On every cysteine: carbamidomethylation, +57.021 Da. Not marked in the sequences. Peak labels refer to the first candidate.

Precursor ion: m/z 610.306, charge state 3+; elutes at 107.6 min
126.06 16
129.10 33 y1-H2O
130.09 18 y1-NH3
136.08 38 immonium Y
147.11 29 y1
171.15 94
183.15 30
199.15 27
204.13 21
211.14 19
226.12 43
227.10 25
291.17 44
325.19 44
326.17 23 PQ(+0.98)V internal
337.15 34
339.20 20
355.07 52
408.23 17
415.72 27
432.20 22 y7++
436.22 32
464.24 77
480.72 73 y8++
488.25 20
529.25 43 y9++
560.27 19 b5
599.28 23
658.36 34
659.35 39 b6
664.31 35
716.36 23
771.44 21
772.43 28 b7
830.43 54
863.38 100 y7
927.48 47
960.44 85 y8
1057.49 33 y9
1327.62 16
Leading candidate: APQ(+0.98)VYVLPPPEEEMTK
Match probability: 80%
Other possibilities: n/a

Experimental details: The peptides result from digestion with trypsin. Tandem mass spectra were obtained on Q Exactive HF by means of HCD fragmentation.